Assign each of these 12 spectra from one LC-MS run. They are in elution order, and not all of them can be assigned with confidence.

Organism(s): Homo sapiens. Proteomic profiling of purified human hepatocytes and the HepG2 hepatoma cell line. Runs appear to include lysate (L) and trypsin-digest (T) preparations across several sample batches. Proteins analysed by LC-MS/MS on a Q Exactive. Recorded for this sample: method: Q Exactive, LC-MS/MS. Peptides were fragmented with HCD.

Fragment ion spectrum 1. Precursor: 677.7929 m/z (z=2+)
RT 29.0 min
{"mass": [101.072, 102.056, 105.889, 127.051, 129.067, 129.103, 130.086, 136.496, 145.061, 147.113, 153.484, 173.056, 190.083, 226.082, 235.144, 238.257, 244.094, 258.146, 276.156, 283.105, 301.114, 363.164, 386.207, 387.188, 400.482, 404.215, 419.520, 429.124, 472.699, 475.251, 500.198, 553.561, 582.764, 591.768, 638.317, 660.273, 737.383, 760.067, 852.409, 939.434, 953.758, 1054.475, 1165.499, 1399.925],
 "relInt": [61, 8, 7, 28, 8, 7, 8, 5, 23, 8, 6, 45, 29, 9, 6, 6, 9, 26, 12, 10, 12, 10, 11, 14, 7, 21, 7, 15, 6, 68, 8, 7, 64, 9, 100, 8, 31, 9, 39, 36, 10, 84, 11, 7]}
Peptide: GDQN(+0.98)SDVYAQEK
Probability correct: 99%
From protein: Farnesyl pyrophosphate synthase (FDPS, P14324)
Precursor neutral mass: 1353.571 Da
Order taken from the database: G1-D2
Peaks accounted for: imm. Q at 101.072, imm. E at 102.056, y_1-H2O+ at 129.103, y_1-NH3+ at 130.086, a_2+ at 145.061, y_1+ at 147.113, b_2+ at 173.056, int(DQ) at 244.094, y_2-H2O+ at 258.146, y_2+ at 276.156, b_3-H2O+ at 283.105, b_3+ at 301.114, int(YAQ) at 363.164, y_3-H2O+ at 386.207, y_3-NH3+ at 387.188, y_3+ at 404.215, y_4+ at 475.251, y_10-H2O++ at 582.764, y_10++ at 591.768, y_5+ at 638.317, y_6+ at 737.383, y_7+ at 852.409, y_8+ at 939.434, y_9+ at 1054.475, y_10-NH3+ at 1165.499

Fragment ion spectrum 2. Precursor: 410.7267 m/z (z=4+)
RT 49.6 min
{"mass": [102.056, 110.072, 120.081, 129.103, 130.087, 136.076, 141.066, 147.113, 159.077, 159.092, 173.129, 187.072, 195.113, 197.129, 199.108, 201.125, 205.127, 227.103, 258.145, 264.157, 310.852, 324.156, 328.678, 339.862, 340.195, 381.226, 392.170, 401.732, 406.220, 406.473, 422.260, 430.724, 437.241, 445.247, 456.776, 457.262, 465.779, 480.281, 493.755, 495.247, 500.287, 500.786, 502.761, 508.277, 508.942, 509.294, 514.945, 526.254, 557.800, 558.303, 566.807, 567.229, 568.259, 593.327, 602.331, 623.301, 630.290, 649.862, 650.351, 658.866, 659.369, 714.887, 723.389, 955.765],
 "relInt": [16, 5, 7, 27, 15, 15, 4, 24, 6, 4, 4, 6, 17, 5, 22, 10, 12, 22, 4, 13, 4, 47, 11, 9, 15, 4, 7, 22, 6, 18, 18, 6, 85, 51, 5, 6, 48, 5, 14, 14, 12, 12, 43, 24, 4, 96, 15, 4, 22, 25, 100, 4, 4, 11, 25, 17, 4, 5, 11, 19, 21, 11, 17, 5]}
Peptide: PPELADSSGRVVREK
Probability correct: 99%
From protein: N-terminal kinase-like protein (SCYL1, Q96KG9)
Precursor neutral mass: 1638.878 Da
Order taken from the database: G9-E14
Peaks accounted for: imm. E at 102.056, y_1-H2O+ at 129.103, y_1-NH3+ at 130.087, y_1+ at 147.113, int(AD-CO) at 159.077, int(AD) at 187.072, b_2+ at 195.113, int(PE-CO) at 199.108, int(PE) at 227.103, y_2-H2O+ at 258.145, y_8+++ at 310.852, b_3+ at 324.156, y_9+++ at 339.862, precursor-H2O++++ at 406.220, precursor-NH3++++ at 406.473, y_7++ at 422.260, b_4+ at 437.241, y_8-H2O++ at 456.776, y_8-NH3++ at 457.262, y_8++ at 465.779, a_5+ at 480.281, y_9-H2O++ at 500.287, y_9-NH3++ at 500.786, b_5+ at 508.277, y_9++ at 509.294, y_14+++ at 514.945, int(PELAD) at 526.254, y_10-H2O++ at 557.800, y_10-NH3++ at 558.303, y_10++ at 566.807, y_11-H2O++ at 593.327, y_11++ at 602.331, b_6+ at 623.301, y_12-H2O++ at 649.862, y_12-NH3++ at 650.351, y_12++ at 658.866, y_12++ iso1 at 659.369, y_13-NH3++ at 714.887, y_13++ at 723.389

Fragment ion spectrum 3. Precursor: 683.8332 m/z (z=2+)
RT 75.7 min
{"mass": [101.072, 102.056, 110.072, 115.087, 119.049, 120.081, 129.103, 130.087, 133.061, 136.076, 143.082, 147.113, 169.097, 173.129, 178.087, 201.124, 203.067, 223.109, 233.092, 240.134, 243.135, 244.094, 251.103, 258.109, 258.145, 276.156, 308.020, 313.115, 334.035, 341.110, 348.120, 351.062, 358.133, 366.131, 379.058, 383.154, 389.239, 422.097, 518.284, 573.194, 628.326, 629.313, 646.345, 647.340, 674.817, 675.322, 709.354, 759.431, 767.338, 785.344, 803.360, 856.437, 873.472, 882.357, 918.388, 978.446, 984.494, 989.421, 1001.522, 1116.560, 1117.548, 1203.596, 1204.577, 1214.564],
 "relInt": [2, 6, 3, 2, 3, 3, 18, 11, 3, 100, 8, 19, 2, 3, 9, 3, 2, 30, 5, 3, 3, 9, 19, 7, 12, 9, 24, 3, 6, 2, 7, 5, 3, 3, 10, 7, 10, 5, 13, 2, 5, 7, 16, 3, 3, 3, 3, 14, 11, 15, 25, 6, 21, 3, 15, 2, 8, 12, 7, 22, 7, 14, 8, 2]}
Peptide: YSDQNLQELEK
Probability correct: 99%
From protein: Nicotinamide N-methyltransferase (NNMT, P40261)
Precursor neutral mass: 1365.652 Da
Order taken from the database: none
Peaks accounted for: imm. Q at 101.072, imm. E at 102.056, y_1-H2O+ at 129.103, y_1-NH3+ at 130.087, imm. Y at 136.076, y_1+ at 147.113, int(SD) at 203.067, a_2+ at 223.109, b_2-H2O+ at 233.092, int(EL) at 243.135, int(DQ) at 244.094, b_2+ at 251.103, int(QE) at 258.109, y_2-H2O+ at 258.145, y_2+ at 276.156, b_3-H2O+ at 348.120, b_3+ at 366.131, y_3+ at 389.239, y_4+ at 518.284, y_5-H2O+ at 628.326, y_5-NH3+ at 629.313, y_5+ at 646.345, precursor-H2O++ at 674.817, precursor-NH3++ at 675.322, y_6+ at 759.431, y_7-NH3+ at 856.437, y_7+ at 873.472, y_8-NH3+ at 984.494, y_8+ at 1001.522, y_9+ at 1116.560, y_10+ at 1203.596

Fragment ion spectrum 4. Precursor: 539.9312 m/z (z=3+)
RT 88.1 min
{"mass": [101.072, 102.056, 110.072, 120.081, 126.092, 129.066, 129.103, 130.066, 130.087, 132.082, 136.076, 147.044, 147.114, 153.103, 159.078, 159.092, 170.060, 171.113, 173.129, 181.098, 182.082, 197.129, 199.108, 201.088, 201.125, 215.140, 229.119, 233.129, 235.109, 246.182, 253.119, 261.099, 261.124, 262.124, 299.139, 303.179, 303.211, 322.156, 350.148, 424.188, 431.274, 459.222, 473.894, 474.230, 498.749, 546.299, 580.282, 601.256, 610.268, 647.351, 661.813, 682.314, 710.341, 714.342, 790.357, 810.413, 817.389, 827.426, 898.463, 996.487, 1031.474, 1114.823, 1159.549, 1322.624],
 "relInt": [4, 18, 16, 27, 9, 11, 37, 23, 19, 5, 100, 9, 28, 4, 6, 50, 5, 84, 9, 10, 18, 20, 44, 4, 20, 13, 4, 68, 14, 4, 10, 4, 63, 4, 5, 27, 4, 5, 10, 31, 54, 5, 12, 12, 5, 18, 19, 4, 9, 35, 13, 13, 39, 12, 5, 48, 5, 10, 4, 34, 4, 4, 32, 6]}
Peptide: PTPYYWYTDQRK
Probability correct: 99%
From protein: Asparagine--tRNA ligase, cytoplasmic (NARS1, O43776)
Precursor neutral mass: 1616.772 Da
Order taken from the database: P1-T2
Peaks accounted for: imm. Q at 101.072, y_1-H2O+ at 129.103, y_1-NH3+ at 130.087, imm. Y at 136.076, y_1+ at 147.114, imm. W at 159.092, a_2+ at 171.113, b_2-H2O+ at 181.098, b_2+ at 199.108, int(PY-CO) at 233.129, int(PY) at 261.124, y_2+ at 303.211, int(YW-CO) at 322.156, int(YW) at 350.148, int(PYY) at 424.188, y_3+ at 431.274, b_4+ at 459.222, y_10+++ at 473.894, y_10+++ iso1 at 474.230, y_7++ at 498.749, y_4+ at 546.299, y_8++ at 580.282, int(PYYW) at 610.268, y_5+ at 647.351, y_9++ at 661.813, y_10++ at 710.341, b_6-H2O+ at 790.357, y_6+ at 810.413, y_7+ at 996.487, y_8+ at 1159.549, y_9+ at 1322.624

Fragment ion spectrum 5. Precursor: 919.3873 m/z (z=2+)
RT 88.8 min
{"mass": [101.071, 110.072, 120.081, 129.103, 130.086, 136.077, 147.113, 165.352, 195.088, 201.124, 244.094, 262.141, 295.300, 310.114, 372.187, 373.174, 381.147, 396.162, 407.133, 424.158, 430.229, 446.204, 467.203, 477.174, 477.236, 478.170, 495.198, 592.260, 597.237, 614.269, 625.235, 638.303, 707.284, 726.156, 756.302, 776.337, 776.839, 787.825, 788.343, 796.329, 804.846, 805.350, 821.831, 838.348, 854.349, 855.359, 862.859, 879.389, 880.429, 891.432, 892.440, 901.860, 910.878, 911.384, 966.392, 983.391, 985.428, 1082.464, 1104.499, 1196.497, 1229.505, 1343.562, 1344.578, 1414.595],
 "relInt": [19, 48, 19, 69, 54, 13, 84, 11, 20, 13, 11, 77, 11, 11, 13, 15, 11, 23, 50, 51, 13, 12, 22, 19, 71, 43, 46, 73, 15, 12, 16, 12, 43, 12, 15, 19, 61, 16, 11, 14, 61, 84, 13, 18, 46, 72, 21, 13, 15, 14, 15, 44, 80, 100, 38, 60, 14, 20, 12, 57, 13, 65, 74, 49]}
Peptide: NN(+0.98)GHAFNVEFDDSQDK
Probability correct: 95%
From protein: Carbonic anhydrase 2 (CA2, P00918)
Precursor neutral mass: 1836.760 Da
Order taken from the database: N1-N2, S13-Q14
Peaks accounted for: imm. Q at 101.071, imm. H at 110.072, imm. F at 120.081, y_1-H2O+ at 129.103, y_1-NH3+ at 130.086, y_1+ at 147.113, int(GH) at 195.088, int(QD) at 244.094, y_2+ at 262.141, int(N(+0.98)GH) at 310.114, y_3-H2O+ at 372.187, y_3-NH3+ at 373.174, a_4+ at 396.162, b_4-NH3+ at 407.133, b_4+ at 424.158, y_4+ at 477.236, b_5-NH3+ at 478.170, b_5+ at 495.198, y_5+ at 592.260, b_6-NH3+ at 625.235, y_6+ at 707.284, b_7+ at 756.302, y_13++ at 776.337, y_14-NH3++ at 796.329, y_14++ at 804.846, y_14++ iso1 at 805.350, b_8-NH3+ at 838.348, y_7+ at 854.349, b_8+ at 855.359, precursor-NH3++ at 910.878, precursor-NH3++ iso1 at 911.384, b_9-H2O+ at 966.392, y_8+ at 983.391, y_9+ at 1082.464, y_10+ at 1196.497, b_11-NH3+ at 1229.505, y_11+ at 1343.562, y_12+ at 1414.595

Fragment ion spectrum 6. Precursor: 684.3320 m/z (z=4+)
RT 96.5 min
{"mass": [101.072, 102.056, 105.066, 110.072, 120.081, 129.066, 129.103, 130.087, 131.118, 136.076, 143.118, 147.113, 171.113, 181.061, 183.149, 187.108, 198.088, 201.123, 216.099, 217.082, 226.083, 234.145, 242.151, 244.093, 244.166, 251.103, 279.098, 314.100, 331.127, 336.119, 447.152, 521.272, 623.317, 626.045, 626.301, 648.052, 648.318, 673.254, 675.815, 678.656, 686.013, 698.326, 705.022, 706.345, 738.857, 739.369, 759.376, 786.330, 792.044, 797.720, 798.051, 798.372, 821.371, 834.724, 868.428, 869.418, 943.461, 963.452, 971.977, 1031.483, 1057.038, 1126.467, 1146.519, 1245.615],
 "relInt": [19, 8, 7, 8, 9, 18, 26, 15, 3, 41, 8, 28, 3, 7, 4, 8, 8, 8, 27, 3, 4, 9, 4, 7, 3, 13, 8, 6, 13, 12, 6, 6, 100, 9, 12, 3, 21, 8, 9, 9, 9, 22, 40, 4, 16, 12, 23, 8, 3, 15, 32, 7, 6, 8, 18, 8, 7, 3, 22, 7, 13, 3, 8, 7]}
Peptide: GASQDYGLGGASPRGDPGLGERDWTSK
Probability correct: 90%
From protein: 182 kDa tankyrase-1-binding protein (TNKS1BP1, Q9C0C2)
Precursor neutral mass: 2733.299 Da
Order taken from the database: G1-A2, G10-D16, P17-D23, W24-T25
Peaks accounted for: a_2+ at 101.072, imm. E at 102.056, b_2+ at 129.066, y_1-H2O+ at 129.103, y_1-NH3+ at 130.087, imm. Y at 136.076, int(GL-CO) at 143.118, y_1+ at 147.113, int(GL) at 171.113, b_3-H2O+ at 198.088, b_3+ at 216.099, y_2+ at 234.145, int(QD) at 244.093, int(DY-CO) at 251.103, int(DY) at 279.098, int(SQD) at 331.127, int(DYG) at 336.119, y_4+ at 521.272, y_11++ at 623.317, y_19+++ at 648.318, y_20+++ at 686.013, y_21+++ at 705.022, y_22+++ at 759.376, y_23+++ at 797.720, y_23+++ iso1 at 798.051, y_25+++ at 869.418, y_18++ at 943.461, y_19++ at 971.977, y_21++ at 1057.038, y_11+ at 1245.615

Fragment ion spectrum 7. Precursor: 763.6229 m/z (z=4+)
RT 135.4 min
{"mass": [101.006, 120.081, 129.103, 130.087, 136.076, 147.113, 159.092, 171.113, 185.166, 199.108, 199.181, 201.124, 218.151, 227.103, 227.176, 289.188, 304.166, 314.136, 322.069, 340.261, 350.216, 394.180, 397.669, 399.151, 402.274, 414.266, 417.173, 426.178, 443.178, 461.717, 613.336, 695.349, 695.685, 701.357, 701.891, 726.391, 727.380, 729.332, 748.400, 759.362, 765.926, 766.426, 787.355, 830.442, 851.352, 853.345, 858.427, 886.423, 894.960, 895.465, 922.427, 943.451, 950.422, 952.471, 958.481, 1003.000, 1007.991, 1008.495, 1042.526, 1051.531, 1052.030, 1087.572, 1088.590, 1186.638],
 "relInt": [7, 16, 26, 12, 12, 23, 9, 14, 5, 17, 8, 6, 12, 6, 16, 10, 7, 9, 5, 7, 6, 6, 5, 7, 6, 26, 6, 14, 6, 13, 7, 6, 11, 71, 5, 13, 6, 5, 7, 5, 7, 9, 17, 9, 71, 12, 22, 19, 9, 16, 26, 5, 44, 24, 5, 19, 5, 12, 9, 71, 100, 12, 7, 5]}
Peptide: M(+15.99)RSMASGGGVPTDEEQATGLEREIMLAAK
Probability correct: 45%
Also possible: MRSM(+15.99)ASGGGVPTDEEQATGLEREIMLAAK (prob. 45%)
Same sequence; the site is what is uncertain.
From protein: Cytochrome c oxidase subunit 5B, mitochondrial (COX5B, P10606)
Precursor neutral mass: 3050.462 Da
Peaks accounted for for the leading candidate: y_1-H2O+ at 129.103, y_1-NH3+ at 130.087, y_1+ at 147.113, int(GL) at 171.113, int(PT) at 199.108, y_2-NH3+ at 201.124, y_2+ at 218.151, y_3+ at 289.188, int(PTD) at 314.136, b_8++ at 397.669, y_4+ at 402.274, b_9-H2O++ at 417.173, b_9++ at 426.178, int(PTDE) at 443.178, y_19+++ at 701.357, y_13++ at 701.891, precursor-NH3++++ at 759.362, y_14++ at 765.926, y_14++ iso1 at 766.426, b_9-CH4SO+ at 787.355, y_15++ at 830.442, b_9+ at 851.352, b_10-CH4SO+ at 886.423, y_16++ at 894.960, y_16++ iso1 at 895.465, a_10+ at 922.427, b_10+ at 950.422, y_17++ at 952.471, y_18++ at 1003.000, y_19-H2O++ at 1042.526, y_19++ at 1051.531, y_19++ iso1 at 1052.030

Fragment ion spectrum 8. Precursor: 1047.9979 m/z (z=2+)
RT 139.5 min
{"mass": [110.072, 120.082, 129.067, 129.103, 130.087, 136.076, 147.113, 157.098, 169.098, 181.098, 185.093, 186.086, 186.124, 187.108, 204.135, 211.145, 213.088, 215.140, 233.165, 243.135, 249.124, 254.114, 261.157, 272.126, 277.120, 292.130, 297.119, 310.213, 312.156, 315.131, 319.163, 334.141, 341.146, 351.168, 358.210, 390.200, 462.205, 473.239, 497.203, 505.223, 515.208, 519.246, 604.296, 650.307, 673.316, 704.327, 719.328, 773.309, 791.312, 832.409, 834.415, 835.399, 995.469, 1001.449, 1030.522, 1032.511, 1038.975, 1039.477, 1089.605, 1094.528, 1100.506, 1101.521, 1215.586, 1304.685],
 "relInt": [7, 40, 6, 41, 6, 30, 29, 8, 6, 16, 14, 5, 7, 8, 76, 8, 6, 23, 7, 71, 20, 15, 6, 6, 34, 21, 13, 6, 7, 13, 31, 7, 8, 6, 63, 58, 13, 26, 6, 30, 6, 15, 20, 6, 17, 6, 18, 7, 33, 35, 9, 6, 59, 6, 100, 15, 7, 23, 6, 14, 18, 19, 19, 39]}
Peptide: PSSSSSSGNPLVYLDVDAN(+0.98)GK
Probability correct: 99%
From protein: Peptidyl-prolyl cis-trans isomerase F, mitochondrial (PPIF, P30405)
Precursor neutral mass: 2093.981 Da
Order taken from the database: P1-S2, S4-N9, P10-L11
Peaks accounted for: y_1-H2O+ at 129.103, y_1-NH3+ at 130.087, imm. Y at 136.076, y_1+ at 147.113, a_2+ at 157.098, b_2+ at 185.093, y_2-H2O+ at 186.124, y_2-NH3+ at 187.108, y_2+ at 204.135, int(PL) at 211.145, b_3-H2O+ at 254.114, b_3+ at 272.126, int(PLV) at 310.213, y_3+ at 319.163, b_4-H2O+ at 341.146, y_4+ at 390.200, y_5+ at 505.223, b_6-H2O+ at 515.208, y_6+ at 604.296, y_7+ at 719.328, b_9-H2O+ at 773.309, b_9+ at 791.312, y_8+ at 832.409, y_9+ at 995.469, b_11+ at 1001.449, precursor-H2O++ at 1038.975, precursor-NH3++ at 1039.477, y_10+ at 1094.528, b_12+ at 1100.506, y_12+ at 1304.685

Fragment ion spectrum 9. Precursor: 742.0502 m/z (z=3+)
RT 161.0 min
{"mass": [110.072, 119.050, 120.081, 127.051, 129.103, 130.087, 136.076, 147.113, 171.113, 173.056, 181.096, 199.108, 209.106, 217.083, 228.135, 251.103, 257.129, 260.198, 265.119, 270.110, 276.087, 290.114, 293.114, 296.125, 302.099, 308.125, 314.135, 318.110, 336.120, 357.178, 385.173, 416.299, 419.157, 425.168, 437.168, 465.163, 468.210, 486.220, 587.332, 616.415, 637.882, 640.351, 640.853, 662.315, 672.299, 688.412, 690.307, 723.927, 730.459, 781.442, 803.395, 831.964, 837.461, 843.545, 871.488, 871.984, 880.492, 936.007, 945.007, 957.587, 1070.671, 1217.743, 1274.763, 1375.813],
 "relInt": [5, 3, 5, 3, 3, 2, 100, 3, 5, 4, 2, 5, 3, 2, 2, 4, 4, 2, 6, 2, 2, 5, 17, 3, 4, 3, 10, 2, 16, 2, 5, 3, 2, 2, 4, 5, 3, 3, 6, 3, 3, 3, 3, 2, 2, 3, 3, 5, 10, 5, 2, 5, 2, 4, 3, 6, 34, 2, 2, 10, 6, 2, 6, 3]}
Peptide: GDYEPTDATGFININSLRLK
Probability correct: 99%
From protein: Argininosuccinate synthase (ASS1, P00966)
Precursor neutral mass: 2223.129 Da
Order taken from the database: G1-D2, S16-L17
Peaks accounted for: imm. F at 120.081, y_1-H2O+ at 129.103, y_1-NH3+ at 130.087, imm. Y at 136.076, y_1+ at 147.113, int(PT-CO) at 171.113, b_2+ at 173.056, int(PT-H2O) at 181.096, int(PT) at 199.108, int(TD) at 217.083, int(IN) at 228.135, y_2+ at 260.198, int(YE-CO) at 265.119, int(YE) at 293.114, int(PTD-H2O) at 296.125, a_3+ at 308.125, int(PTD) at 314.135, b_3-H2O+ at 318.110, b_3+ at 336.120, int(PTDA) at 385.173, y_3+ at 416.299, a_4+ at 437.168, b_4+ at 465.163, int(PTDAT) at 486.220, y_5+ at 616.415, y_11++ at 637.882, y_12++ at 688.412, y_13++ at 723.927, y_6+ at 730.459, y_14++ at 781.442, y_15++ at 831.964, y_7+ at 843.545, y_16-H2O++ at 871.488, y_16-NH3++ at 871.984, y_16++ at 880.492, y_17-H2O++ at 936.007, y_17++ at 945.007, y_8+ at 957.587, y_9+ at 1070.671, y_10+ at 1217.743, y_11+ at 1274.763, y_12+ at 1375.813

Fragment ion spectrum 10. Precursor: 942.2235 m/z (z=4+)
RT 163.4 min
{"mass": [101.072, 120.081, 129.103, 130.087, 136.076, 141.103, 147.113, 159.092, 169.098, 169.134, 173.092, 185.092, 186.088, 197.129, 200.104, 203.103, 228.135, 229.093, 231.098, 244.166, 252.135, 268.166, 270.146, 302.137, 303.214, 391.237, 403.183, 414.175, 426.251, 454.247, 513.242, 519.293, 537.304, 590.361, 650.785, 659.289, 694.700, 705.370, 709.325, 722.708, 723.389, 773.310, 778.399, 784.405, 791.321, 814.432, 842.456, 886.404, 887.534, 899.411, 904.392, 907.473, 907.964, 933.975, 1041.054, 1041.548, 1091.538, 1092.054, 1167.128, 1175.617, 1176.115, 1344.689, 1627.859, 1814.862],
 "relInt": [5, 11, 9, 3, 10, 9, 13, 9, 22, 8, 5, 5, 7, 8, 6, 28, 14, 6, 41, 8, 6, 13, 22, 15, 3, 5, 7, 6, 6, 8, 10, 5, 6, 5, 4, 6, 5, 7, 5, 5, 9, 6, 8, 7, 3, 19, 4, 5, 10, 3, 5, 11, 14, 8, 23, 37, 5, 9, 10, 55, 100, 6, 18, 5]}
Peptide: TEATSDWLNANNVPATPVAWPSQEGQNPSLSSIRK
Probability correct: 90%
From protein: Carbamoyl-phosphate synthase [ammonia], mitochondrial (CPS1, P31327)
Precursor neutral mass: 3764.865 Da
Order taken from the database: T1-E2, S5-W7, N9-V13, P14-T16, P17-A19, P21-N27, P28-L30, S31-I33
Peaks accounted for: imm. Q at 101.072, y_1-H2O+ at 129.103, y_1-NH3+ at 130.087, y_1+ at 147.113, imm. W at 159.092, a_2+ at 203.103, b_2+ at 231.098, int(PAT-H2O) at 252.135, int(VPA) at 268.166, int(PAT) at 270.146, b_3+ at 302.137, y_2+ at 303.214, b_4+ at 403.183, int(NANN) at 414.175, int(PVAW) at 454.247, int(PATPVA) at 537.304, y_5+ at 590.361, b_7-H2O+ at 773.310, b_7+ at 791.321, y_15++ at 814.432, b_8-H2O+ at 886.404, y_8+ at 887.534, b_8+ at 904.392, y_16++ at 907.473, y_17-H2O++ at 933.975, y_19++ at 1041.054, y_19++ iso1 at 1041.548, y_22++ at 1175.617, y_22++ iso1 at 1176.115, y_15+ at 1627.859

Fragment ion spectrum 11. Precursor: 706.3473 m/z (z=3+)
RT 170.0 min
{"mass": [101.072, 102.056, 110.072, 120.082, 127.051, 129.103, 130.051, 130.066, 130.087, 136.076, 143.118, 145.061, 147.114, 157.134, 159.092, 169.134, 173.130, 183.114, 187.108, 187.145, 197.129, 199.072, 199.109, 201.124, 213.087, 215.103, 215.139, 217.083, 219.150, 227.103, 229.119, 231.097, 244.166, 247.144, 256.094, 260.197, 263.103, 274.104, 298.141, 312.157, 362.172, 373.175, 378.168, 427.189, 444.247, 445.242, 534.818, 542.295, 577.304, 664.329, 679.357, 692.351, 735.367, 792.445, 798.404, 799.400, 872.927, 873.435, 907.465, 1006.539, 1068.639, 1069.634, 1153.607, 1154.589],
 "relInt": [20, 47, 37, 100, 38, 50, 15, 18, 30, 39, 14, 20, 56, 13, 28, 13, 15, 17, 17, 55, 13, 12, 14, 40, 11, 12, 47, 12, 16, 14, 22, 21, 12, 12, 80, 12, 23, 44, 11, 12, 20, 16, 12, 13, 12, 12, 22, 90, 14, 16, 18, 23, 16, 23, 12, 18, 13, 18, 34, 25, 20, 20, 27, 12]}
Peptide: GSEVFDVTEFVDLHPGGPSK
Probability correct: 99%
From protein: Sulfite oxidase, mitochondrial (SUOX, P51687)
Precursor neutral mass: 2116.020 Da
Order taken from the database: G1-S2, D6-V7, T8-E9, G16-S19
Peaks accounted for: imm. E at 102.056, imm. H at 110.072, imm. F at 120.082, b_2-H2O+ at 127.051, y_1-H2O+ at 129.103, y_1-NH3+ at 130.087, b_2+ at 145.061, y_1+ at 147.114, int(VT-CO) at 173.130, int(VT-H2O) at 183.114, int(DV-CO) at 187.108, int(SE-H2O) at 199.072, int(VT) at 201.124, int(TE-H2O) at 213.087, int(DV) at 215.103, int(SE) at 217.083, int(VF-CO) at 219.150, int(EV) at 229.119, int(TE) at 231.097, int(VF) at 247.144, b_3-H2O+ at 256.094, int(FD) at 263.103, b_3+ at 274.104, int(VFD) at 362.172, b_4+ at 373.175, int(TEF) at 378.168, y_5+ at 445.242, y_6+ at 542.295, y_11++ at 577.304, y_7+ at 679.357, y_13++ at 692.351, y_8+ at 792.445, y_15++ at 799.400, y_16++ at 872.927, y_16++ iso1 at 873.435, y_9+ at 907.465, y_10+ at 1006.539, y_11+ at 1153.607

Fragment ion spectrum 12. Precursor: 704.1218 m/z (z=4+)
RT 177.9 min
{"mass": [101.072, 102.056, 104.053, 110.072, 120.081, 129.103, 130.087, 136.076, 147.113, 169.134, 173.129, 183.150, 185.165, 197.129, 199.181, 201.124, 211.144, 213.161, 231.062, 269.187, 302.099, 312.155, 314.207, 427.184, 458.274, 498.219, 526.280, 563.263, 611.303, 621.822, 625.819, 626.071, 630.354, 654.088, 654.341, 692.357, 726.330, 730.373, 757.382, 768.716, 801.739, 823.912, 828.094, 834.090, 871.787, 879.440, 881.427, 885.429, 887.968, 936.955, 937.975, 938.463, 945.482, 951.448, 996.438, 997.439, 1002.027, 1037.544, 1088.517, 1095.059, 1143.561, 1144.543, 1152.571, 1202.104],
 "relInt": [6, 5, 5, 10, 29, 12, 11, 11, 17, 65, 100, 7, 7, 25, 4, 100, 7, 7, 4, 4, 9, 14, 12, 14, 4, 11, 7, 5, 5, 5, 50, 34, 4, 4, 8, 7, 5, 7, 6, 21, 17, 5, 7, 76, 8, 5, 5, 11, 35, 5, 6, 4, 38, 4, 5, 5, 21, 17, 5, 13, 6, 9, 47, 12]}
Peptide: SLLPVDDAIN(+0.98)GLSEEQRQLRQTMAK
Probability correct: 90%
From protein: Isovaleryl-CoA dehydrogenase, mitochondrial (IVD, P26440)
Precursor neutral mass: 2812.458 Da
Order taken from the database: S1-L2, G11-E15, Q16-A24
Peaks accounted for: imm. Q at 101.072, imm. E at 102.056, imm. M at 104.053, y_1-H2O+ at 129.103, y_1-NH3+ at 130.087, y_1+ at 147.113, int(PV-CO) at 169.134, a_2+ at 173.129, int(LP-CO) at 183.150, int(PV) at 197.129, b_2+ at 201.124, int(LP) at 211.144, int(DD) at 231.062, int(DDA) at 302.099, int(PVD) at 312.155, b_3+ at 314.207, int(PVDD) at 427.184, int(PVDDA) at 498.219, int(PVDDAI) at 611.303, y_22++++ at 625.819, y_22++++ iso1 at 626.071, y_10++ at 630.354, y_23++++ at 654.088, y_23++++ iso1 at 654.341, y_19+++ at 730.373, y_20+++ at 768.716, y_21+++ at 801.739, y_22+++ at 834.090, y_23+++ at 871.787, y_15++ at 887.968, y_16++ at 945.482, y_17++ at 1002.027, y_18++ at 1037.544, y_19++ at 1095.059, y_20-H2O++ at 1143.561, y_20++ at 1152.571, y_21++ at 1202.104